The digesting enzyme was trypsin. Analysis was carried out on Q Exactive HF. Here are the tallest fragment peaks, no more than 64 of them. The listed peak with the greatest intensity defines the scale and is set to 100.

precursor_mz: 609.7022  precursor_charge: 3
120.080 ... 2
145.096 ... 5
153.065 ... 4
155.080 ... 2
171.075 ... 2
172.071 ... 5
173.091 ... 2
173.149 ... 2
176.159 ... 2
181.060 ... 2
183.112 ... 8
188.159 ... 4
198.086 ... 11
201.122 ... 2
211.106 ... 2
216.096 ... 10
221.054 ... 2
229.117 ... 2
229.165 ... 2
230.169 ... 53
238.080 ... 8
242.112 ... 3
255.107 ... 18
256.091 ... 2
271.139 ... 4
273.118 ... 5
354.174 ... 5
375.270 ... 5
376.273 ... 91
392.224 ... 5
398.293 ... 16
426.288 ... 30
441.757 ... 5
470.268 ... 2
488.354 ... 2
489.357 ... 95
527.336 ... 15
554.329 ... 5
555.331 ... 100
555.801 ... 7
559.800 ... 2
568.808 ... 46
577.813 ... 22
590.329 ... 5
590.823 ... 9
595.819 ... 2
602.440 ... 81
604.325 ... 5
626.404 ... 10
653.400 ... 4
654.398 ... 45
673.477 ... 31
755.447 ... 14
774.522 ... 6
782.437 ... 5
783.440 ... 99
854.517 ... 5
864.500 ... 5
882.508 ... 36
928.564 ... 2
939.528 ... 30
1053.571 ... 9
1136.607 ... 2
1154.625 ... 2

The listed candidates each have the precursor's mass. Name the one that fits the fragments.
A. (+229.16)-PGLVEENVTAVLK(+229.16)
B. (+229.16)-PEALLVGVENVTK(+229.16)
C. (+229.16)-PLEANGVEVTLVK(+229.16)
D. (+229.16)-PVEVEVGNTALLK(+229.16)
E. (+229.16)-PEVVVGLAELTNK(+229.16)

(D)
The b and y ions that match come to 2 for A, 1 for B, 1 for C, 13 for D and 3 for E.

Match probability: 99%
Annotation:
TA-CO internal 145.096
TA-H2O internal 155.080
GN internal 172.071
TA internal 173.091
NT-H2O internal 198.086
VE-CO internal 201.122
VE-H2O internal 211.106
NT internal 216.096
VE internal 229.117
intact tag 230.169
GNT-H2O internal 255.107
VGN internal 271.139
GNT internal 273.118
y1 376.273
a2 398.293
b2 426.288
y2 489.357
a3 527.336
b3 555.331
y3 602.440
a4 626.404
b4 654.398
y4 673.477
a5 755.447
y5 774.522
b5 783.440
a6 854.517
b6-H2O 864.500
b6 882.508
y7-NH3 928.564
b7 939.528
b8 1053.571
b9-H2O 1136.607
b9 1154.625